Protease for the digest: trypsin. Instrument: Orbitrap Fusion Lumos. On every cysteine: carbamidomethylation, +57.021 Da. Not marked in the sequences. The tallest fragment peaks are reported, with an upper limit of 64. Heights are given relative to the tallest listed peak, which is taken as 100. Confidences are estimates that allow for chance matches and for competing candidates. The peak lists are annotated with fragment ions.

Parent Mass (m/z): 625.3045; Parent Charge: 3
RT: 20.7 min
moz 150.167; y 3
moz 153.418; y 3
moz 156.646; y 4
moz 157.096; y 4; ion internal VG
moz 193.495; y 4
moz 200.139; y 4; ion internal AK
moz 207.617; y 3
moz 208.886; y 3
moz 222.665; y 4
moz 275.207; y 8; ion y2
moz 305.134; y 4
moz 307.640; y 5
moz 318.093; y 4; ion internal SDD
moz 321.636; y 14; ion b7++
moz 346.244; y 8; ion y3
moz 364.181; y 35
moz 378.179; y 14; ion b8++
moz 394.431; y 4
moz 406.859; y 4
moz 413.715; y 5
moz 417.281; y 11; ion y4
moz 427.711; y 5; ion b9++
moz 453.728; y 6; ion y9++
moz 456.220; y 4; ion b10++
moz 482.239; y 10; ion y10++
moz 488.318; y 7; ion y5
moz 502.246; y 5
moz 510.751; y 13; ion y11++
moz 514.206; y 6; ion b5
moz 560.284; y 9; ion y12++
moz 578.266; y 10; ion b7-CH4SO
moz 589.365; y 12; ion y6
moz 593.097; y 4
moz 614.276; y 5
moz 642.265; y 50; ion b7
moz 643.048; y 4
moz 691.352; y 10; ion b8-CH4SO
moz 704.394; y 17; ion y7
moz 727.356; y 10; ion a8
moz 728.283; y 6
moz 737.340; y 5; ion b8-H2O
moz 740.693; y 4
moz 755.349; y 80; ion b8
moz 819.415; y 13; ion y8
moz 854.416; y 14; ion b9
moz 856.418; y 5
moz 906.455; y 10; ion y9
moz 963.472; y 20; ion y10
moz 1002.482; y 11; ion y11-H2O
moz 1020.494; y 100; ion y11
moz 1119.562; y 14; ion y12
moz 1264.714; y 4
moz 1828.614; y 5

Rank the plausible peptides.
TM[Oxidation]GHAGAIVGGSDDTAAAKK
Posterior probability: 99%

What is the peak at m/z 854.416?
m/z 854.416 represents b9, namely the first 9 residues (TMGHAGAIV), charge 1+.

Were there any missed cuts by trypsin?
Yes, 1: after K19.

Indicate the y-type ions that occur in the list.
y2, y3, y4, y5, y6, y7, y8, y9, y10, y11 and y12.